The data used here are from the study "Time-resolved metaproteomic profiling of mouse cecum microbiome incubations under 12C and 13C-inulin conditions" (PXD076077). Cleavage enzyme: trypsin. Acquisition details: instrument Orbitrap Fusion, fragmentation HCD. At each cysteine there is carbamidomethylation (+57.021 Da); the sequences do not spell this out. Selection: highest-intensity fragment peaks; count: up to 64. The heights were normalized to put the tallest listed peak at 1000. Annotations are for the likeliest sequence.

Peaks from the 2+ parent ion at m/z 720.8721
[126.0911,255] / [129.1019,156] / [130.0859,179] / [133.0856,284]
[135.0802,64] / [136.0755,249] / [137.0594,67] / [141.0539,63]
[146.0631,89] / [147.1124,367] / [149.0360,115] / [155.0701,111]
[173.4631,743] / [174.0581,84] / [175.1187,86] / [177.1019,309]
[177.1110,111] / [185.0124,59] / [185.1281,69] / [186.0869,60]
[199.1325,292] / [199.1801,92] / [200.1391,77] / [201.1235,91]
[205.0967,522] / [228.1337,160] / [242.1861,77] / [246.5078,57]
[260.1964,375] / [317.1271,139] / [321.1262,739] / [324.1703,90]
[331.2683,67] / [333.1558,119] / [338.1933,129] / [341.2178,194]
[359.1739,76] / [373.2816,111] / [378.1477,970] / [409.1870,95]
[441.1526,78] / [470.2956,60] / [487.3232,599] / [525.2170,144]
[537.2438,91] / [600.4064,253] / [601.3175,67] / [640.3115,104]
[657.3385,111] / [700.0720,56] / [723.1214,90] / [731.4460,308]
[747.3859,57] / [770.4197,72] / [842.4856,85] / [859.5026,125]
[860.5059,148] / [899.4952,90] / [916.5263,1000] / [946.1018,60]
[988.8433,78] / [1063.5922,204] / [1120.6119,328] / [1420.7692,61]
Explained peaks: y1 at 147.1124 | y2 at 260.1964 | y3 at 373.2816 | y4 at 487.3232 | y5 at 600.4064 | y6 at 731.4460 | y7 at 859.5026 | y8 at 916.5263 | y9 at 1063.5922 | y10 at 1120.6119 | b1 at 174.0581 | b2 at 321.1262 | b3 at 378.1477 | b4 at 525.2170 | y1-18 at 129.1019 | y1-17 at 130.0859 | y2-18 at 242.1861 | y4-17 at 470.2956 | y7-17 at 842.4856 | y8-17 at 899.4952 | a1 at 146.0631 | int. FG-28 at 177.1019 | int. GQ at 186.0869 | int. IN-28 at 200.1391 | int. FG at 205.0967 | int. IN at 228.1337 | int. GQM at 317.1271 | int. FGQ at 333.1558 | int. INI at 341.2178 | int. MIN at 359.1739 | int. FGFG at 409.1870
Best candidate: (ac)-MFGFGQMINILK 0.99
Chemical formula: C67H105N15O16S2 | Share of listed intensity explained: 66% | Measured neutral mass: 1439.730 Da